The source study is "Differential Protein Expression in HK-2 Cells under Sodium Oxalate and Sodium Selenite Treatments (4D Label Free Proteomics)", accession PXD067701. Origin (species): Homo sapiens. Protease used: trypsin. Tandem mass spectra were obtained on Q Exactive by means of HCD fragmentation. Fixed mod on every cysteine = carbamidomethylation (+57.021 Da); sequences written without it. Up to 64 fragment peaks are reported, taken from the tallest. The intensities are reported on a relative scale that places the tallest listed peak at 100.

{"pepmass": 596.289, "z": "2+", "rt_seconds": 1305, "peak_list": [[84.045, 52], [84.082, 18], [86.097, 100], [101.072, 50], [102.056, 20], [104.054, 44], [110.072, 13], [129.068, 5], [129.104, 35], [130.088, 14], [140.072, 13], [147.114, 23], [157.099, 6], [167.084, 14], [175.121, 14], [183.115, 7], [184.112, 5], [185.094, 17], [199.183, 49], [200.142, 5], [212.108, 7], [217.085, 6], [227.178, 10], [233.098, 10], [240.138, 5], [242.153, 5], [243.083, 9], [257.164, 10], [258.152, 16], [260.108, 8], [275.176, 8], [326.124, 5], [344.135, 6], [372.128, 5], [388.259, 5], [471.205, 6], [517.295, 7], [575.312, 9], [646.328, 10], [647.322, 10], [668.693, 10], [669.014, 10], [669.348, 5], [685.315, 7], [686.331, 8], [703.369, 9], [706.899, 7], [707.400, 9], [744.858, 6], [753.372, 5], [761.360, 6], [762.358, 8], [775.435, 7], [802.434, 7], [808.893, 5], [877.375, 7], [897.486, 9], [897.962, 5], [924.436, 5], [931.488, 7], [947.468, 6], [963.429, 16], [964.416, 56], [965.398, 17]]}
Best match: EMEVQDAELK
ID confidence: 0.90
Modified residues: none; Calculated monoisotopic mass: 1190.5489 Da; Explained intensity: 47%; Cleavages seen: 5 of 9; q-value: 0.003; Protein: Proliferation-associated protein 2G4 (PA2G4, Q9UQ80); Taxon: Homo sapiens; Measured neutral mass: 1190.563 Da
Explained peaks:
mz,ion
84.045,immonium E-H2O
84.082,immonium K-NH3
86.097,immonium L/I
101.072,immonium Q
102.056,a1
104.054,immonium M
129.104,y1-H2O
130.088,y1-NH3
147.114,y1
233.098,a2
243.083,b2-H2O
372.128,b3-H2O
471.205,b4-H2O
575.312,y5
686.331,y6-NH3
703.369,y6
802.434,y7
931.488,y8